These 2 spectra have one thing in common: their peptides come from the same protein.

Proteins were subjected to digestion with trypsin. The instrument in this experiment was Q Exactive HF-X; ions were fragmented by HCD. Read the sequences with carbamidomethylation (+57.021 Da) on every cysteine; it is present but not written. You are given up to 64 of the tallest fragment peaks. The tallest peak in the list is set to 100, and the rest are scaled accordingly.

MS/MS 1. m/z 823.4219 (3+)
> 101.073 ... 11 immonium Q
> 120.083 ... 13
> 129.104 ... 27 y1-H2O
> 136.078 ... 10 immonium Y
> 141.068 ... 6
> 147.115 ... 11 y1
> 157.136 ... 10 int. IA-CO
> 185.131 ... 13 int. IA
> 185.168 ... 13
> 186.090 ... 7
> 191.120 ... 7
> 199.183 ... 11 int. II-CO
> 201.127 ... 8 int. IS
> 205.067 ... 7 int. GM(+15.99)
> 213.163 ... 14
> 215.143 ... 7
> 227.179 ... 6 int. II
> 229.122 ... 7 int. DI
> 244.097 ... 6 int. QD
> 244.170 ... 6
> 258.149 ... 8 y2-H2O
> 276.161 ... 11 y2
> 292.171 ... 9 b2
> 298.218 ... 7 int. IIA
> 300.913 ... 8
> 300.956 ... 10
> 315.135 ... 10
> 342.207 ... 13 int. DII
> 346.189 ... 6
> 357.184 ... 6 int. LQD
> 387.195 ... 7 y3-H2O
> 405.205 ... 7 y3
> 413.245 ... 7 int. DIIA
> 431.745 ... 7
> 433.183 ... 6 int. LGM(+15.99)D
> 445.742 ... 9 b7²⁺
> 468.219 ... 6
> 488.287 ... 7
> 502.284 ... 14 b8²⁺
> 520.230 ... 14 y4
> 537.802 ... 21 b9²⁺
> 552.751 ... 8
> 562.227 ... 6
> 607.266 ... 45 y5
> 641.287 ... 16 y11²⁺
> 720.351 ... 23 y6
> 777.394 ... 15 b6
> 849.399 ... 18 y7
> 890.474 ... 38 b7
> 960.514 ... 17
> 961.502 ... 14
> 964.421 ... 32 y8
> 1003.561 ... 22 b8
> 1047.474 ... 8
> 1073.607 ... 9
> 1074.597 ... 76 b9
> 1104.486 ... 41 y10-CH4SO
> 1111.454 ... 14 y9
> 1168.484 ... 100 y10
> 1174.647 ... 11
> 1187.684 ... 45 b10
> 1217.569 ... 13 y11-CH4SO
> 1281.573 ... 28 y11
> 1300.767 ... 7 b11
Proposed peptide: YKELQDIIAILGM(+15.99)DEISDEEK
Match probability: 99%

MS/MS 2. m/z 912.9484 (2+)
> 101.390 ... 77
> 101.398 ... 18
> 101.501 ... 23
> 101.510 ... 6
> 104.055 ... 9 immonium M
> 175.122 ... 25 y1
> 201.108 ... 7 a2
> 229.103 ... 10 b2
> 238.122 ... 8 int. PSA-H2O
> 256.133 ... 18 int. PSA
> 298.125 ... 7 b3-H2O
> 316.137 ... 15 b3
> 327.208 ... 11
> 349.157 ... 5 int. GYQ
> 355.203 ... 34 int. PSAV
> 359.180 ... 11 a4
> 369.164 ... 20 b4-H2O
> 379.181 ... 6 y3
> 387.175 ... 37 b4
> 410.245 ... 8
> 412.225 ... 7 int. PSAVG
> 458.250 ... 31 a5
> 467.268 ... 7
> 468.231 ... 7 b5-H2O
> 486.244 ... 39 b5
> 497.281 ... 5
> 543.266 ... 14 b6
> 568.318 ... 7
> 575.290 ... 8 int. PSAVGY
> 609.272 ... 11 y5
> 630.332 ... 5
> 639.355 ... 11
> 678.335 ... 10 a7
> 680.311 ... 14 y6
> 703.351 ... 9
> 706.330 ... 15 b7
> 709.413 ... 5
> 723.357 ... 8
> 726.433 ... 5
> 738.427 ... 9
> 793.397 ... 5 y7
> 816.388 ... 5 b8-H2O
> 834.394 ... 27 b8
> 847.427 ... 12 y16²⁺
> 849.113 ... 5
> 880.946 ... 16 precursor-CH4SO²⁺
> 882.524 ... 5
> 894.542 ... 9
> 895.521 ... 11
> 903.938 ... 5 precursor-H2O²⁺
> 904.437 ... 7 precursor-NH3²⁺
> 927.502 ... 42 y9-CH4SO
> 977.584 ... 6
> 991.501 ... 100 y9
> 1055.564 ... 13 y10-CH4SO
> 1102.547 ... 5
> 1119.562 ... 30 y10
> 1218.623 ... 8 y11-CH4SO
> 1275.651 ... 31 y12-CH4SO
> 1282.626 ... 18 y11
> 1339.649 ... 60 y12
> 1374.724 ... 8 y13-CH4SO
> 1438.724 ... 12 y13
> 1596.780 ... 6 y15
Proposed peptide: MPSAVGYQPTLATEM(+15.99)GR
Match probability: 99%

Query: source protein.
ATP synthase subunit beta (atpD, A0A2X0QPK8, Brochothrix thermosphacta).

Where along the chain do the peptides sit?
MPSAVGYQPTLATEMGR (274-290), YKELQDIIAILGMDEISDEEK (380-400).

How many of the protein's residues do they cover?
8% coverage, from 38 of 476 residues.